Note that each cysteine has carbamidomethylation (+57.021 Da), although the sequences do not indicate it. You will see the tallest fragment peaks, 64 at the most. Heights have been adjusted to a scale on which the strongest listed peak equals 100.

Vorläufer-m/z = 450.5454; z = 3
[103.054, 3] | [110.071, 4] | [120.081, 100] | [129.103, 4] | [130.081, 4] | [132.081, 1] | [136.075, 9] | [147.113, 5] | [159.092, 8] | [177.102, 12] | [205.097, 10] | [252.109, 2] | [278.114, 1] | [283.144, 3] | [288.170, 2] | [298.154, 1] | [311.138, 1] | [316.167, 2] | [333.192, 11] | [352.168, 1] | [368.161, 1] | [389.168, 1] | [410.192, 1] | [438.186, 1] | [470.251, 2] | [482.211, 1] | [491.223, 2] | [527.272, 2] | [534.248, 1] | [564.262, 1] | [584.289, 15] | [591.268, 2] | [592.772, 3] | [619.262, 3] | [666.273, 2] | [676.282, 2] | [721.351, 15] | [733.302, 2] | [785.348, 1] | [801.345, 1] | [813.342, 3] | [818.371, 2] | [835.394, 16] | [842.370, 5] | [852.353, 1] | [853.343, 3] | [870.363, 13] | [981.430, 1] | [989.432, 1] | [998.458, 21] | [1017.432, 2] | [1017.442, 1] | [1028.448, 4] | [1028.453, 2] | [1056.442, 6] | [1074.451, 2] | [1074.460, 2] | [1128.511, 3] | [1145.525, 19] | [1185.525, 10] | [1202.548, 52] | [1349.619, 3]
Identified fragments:
- H immonium, 110.071
- F immonium, 120.081
- y1-H2O, 129.103
- Y immonium, 136.075
- y1, 147.113
- W immonium, 159.092
- a2, 177.102
- b2, 205.097
- int NH, 252.109
- int YN, 278.114
- int FY-CO, 283.144
- int FY, 311.138
- y2-NH3, 316.167
- y2, 333.192
- b3, 352.168
- int GFY, 368.161
- int HGGH, 389.168
- int GGHW, 438.186
- y3, 470.251
- y8-NH3++, 491.223
- y4, 527.272
- y5, 584.289
- y6, 721.351
- y7-NH3, 818.371
- y7, 835.394
- y8-NH3, 981.430
- a9, 989.432
- y8, 998.458
- b9, 1017.432
- y9, 1145.525
- y10, 1202.548
- parent, 1349.619
Plausible peptides:
- FGFYNHGGHWK, 99%
Modified residues: none | Chemical formula: C66H80N18O14 | Calculated mass: 1348.6101 Da | Precursor error: +3.1 ppm | Share of listed intensity explained: 79% | Residues whose order the peaks leave open: none

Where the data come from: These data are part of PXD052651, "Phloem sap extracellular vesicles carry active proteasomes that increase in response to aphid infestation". Biological source: Cucumis melo var. momordica. Sample details: material: phloem sap extracellular vesicles. Cleavage enzyme: trypsin. Instrument used: TripleTOF 5600.